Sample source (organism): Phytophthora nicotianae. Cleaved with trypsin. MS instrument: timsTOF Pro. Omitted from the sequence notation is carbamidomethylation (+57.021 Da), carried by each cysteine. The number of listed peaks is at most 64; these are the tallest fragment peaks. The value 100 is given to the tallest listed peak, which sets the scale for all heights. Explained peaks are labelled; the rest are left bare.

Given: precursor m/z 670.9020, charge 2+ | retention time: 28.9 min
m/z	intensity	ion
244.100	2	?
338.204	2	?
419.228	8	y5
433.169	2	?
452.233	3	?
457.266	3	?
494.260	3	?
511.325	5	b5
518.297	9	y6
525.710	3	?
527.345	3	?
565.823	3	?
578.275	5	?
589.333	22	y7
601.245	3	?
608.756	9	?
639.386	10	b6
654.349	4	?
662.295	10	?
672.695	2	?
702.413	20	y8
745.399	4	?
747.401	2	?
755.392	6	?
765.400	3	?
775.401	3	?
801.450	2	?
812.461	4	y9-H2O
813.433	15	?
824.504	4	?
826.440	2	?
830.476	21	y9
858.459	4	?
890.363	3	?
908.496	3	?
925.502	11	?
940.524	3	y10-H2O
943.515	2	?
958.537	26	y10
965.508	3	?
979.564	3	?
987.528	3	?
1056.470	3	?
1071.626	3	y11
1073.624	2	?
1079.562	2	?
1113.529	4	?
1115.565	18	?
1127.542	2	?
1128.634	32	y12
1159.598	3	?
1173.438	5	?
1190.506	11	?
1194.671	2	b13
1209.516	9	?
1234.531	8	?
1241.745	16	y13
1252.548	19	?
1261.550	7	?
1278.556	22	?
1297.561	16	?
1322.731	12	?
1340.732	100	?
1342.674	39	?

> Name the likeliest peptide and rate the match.
  VLGLQQIAVGGASK	high, 99%

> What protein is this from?
VOC domain-containing protein (L915_00632, W2HNH2), residues 28 to 41; the same sequence is also encoded elsewhere (other genes: 3).

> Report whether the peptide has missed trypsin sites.
It has none.